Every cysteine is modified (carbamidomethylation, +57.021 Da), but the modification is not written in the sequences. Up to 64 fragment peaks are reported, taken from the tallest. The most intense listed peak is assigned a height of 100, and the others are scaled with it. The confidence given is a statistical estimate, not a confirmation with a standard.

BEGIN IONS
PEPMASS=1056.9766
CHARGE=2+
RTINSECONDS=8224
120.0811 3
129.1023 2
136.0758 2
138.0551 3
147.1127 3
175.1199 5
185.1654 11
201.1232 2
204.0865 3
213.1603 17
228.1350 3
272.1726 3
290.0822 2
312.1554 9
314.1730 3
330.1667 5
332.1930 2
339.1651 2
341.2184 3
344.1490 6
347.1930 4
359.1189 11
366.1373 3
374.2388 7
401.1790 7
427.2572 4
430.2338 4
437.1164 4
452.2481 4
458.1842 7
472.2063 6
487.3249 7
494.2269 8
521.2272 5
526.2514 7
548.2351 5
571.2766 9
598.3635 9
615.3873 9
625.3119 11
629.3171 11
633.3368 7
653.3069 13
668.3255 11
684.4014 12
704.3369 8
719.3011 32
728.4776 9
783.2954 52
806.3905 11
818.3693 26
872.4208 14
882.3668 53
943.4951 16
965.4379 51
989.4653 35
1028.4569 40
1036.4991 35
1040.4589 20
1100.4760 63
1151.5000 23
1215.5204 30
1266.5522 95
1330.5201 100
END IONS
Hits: {"IVVDENIDDAFVCEM(ox)AEK": "near certain"}
Monoisotopic mass: 2111.9391 Da
Bonds covered: 10 of 17
Source protein: ATPase, AAA family domain-containing protein (BN1205_062690, B6KM09)
Residues: 500-517
Organism: Toxoplasma gondii
Neutral mass: 2111.939 Da
Labelled peaks:
| m/z | ion |
|---|---|
| 147.1127 | y1 |
| 347.1930 | y3 |
| 494.2269 | y4 |
| 783.2954 | y6 |
| 882.3668 | y7 |
| 1100.4760 | y9 |
| 1215.5204 | y10 |
| 1330.5201 | y11 |
| 213.1603 | b2 |
| 427.2572 | b4 |
| 129.1023 | y1-H2O |
| 330.1667 | y3-NH3 |
| 719.3011 | y6-CH4SO |
| 818.3693 | y7-CH4SO |
| 965.4379 | y8-CH4SO |
| 1151.5000 | y10-CH4SO |
| 653.3069 | b6-NH3 |
| 185.1654 | a2 |
| 314.1730 | internal VVD |
| 359.1189 | internal DEN |
| 437.1164 | internal CEM(ox) |
| 472.2063 | internal DENI |
| 120.0811 | immonium F |

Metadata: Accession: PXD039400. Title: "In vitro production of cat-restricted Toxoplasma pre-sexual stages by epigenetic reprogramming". Species in the dataset: Homo sapiens and Toxoplasma gondii RH. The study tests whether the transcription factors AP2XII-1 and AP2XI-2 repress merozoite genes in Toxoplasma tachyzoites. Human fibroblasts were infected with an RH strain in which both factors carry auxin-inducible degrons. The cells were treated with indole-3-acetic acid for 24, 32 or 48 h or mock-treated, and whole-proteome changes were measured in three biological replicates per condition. The sample: strain: RH AP2XII-1 mAID / AP2XI-2 mAID; material: infected human foreskin fibroblast cells; genotype: AP2XII-1 and AP2XI-2 conditional double knockdown (auxin-inducible degron); treatment: indole-3-acetic acid (AP2 depletion); time: 48 h; medium: DMEM with 10% fetal bovine serum. Digestion enzyme: trypsin. MS instrument: Q Exactive HF.